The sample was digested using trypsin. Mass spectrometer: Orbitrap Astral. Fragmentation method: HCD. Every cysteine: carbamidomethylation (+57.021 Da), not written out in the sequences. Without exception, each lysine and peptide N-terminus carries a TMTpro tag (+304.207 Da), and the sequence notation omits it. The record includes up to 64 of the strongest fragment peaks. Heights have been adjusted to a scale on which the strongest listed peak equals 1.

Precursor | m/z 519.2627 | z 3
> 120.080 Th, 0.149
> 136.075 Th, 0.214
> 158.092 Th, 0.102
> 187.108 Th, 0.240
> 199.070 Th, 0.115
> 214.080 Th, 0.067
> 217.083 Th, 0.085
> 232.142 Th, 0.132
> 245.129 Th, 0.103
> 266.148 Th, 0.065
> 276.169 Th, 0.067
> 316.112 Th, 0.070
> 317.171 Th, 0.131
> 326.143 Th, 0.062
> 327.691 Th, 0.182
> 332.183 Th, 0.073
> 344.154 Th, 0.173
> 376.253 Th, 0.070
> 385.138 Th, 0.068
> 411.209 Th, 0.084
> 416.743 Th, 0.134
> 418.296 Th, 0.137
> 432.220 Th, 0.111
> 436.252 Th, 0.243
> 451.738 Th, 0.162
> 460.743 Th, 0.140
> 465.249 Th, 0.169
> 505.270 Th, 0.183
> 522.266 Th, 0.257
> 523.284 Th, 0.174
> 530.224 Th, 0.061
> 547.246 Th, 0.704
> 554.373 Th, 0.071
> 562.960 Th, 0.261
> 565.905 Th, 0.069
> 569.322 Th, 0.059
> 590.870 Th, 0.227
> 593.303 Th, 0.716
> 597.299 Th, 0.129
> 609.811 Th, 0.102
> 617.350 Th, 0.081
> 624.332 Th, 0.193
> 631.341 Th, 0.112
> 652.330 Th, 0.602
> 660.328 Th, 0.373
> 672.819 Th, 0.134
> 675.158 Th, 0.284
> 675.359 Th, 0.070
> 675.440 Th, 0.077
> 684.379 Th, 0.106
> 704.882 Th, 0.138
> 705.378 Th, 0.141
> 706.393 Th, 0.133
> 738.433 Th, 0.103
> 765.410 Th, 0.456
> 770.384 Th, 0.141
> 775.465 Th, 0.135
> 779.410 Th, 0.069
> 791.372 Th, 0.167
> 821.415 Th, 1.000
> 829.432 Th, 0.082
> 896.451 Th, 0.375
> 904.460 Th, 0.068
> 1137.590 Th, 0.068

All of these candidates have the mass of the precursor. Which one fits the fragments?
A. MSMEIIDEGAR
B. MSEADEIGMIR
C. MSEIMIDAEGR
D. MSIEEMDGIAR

The answer is C. Matched b and y ions by option: 7 for A, 4 for B, 11 for C and 5 for D.

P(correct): 99%
Fragment assignments: 158.09 -> y1-NH3, 232.14 -> y2, 316.11 -> internal DAE, 344.15 -> y3-NH3, 432.22 -> y4, 436.25 -> b1, 505.27 -> b2-H2O, 523.28 -> b2, 530.22 -> y5-NH3, 547.25 -> y5, 624.33 -> a3, 652.33 -> b3, 660.33 -> y6, 765.41 -> b4, 791.37 -> y7, 896.45 -> b5, 904.46 -> y8